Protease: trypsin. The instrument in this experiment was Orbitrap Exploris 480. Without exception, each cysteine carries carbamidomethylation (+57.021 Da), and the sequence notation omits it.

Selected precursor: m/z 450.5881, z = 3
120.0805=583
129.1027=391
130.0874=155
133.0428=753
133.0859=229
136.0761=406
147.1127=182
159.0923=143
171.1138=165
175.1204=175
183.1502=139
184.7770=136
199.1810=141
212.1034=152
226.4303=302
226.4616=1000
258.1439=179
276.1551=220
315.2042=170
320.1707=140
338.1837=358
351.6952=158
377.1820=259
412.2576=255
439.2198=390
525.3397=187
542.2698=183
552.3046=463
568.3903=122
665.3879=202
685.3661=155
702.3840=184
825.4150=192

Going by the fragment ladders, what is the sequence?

In neutral form, the 3+ precursor at m/z 450.5881 has a mass of 1348.742 Da.

y ladder from the C-terminus, baseline water + proton = 19.018:
y1 147.1127: +128.0949 = K
y2 276.1551: +129.0424 = E
y3 439.2198: +163.0647 = Y
y4 552.3046: +113.0848 = L/I
y5 665.3879: +113.0833 = L/I
y6 825.4150: +160.0271 = C(+57.02)
Last y -> MH+ (whole peptide): 524.33 = a stretch of undetermined residues

b ions, from the N-terminus, starting at a proton (1.007):
b(n) 315.2042: +314.1969 = a stretch of undetermined residues
b(n) 412.2576: +97.0534 = P
b(n) 525.3397: +113.0821 = L/I
b(n) 685.3661: +160.0264 = C(+57.02)

So far the sequence reads [gap 314.1969]PLCLLYEK, with masses in place of the unread parts. Each L may be isoleucine.

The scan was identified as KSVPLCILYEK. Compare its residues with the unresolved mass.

KSV accounts for the 314.1969 gap (calc. 314.195).
Whole peptide: calculated 1348.742 Da, measured 1348.742.

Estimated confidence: 0.99
Peaks accounted for: {"y1-H2O": 129.1027, "y1-NH3": 130.0874, "imm. C(cam)": 133.0428, "imm. Y": 136.0761, "y1": 147.1127, "y2-H2O": 258.1439, "y2": 276.1551, "b3": 315.2042, "b4": 412.2576, "y3": 439.2198, "b5": 525.3397, "y4": 552.3046, "y5": 665.3879, "b6": 685.3661, "y6": 825.4150}